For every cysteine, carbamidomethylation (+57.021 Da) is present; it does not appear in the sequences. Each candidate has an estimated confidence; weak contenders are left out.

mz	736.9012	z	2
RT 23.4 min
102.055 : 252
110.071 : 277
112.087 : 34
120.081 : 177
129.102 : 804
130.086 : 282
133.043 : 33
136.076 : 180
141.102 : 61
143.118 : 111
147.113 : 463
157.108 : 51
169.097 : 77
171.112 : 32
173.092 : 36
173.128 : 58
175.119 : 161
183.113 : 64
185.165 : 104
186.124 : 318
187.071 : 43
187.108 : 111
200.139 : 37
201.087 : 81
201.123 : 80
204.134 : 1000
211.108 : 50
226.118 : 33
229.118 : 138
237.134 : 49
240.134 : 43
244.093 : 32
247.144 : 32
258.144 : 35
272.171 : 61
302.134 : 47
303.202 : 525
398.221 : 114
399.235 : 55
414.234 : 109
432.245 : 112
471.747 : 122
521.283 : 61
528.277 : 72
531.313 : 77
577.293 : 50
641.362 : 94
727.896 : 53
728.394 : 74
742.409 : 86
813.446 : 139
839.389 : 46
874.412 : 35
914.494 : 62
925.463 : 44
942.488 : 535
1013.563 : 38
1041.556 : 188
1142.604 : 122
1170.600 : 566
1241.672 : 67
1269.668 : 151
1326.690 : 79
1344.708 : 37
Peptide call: RIEEITAEVEVGK (99%)
PTMs: none; Calculated mass: 1471.7882 Da; Error: -0.3 ppm; Intensity explained: 80%; Bonds covered: 10 of 12; Species: Aliivibrio salmonicida; Neutral mass: 1471.788 Da
Fragment matches: 102.06 imm. E, 112.09 imm. R-NH3, 129.10 y1-H2O, 130.09 y1-NH3, 147.11 y1, 173.09 TA internal, 186.12 y2-H2O, 187.11 y2-NH3, 201.09 AE internal, 201.12 EV-CO internal, 204.13 y2, 211.11 EV-H2O internal, 229.12 EV internal, 302.13 TAE internal, 303.20 y3, 398.22 b7-H2O++, 399.24 b3, 414.23 y4-H2O, 432.25 y4, 471.75 b8++, 521.28 b9++, 528.28 b4, 531.31 y5, 577.29 b10-NH3++, 641.36 b5, 727.90 parent-H2O++, 728.39 parent-NH3++, 742.41 b6, 813.45 b7, 914.49 a8, 925.46 b8-NH3, 942.49 b8, 1013.56 a9, 1041.56 b9, 1142.60 a10, 1170.60 b10, 1241.67 a11, 1269.67 b11, 1326.69 b12

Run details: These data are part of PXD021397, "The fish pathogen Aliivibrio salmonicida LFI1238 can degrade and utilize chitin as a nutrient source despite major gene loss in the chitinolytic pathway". The sample was prepared from Aliivibrio salmonicida LFI1238. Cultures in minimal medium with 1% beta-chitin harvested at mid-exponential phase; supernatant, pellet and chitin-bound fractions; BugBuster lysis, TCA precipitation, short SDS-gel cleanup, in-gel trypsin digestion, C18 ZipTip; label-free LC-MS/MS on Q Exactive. Conditions of this sample: strain: LFI1238; medium: minimal medium with 1% beta-chitin as sole carbon source; time: mid-exponential phase. The digestion used trypsin. The peptide ions were fragmented by HCD; the mass spectrometer was Q Exactive.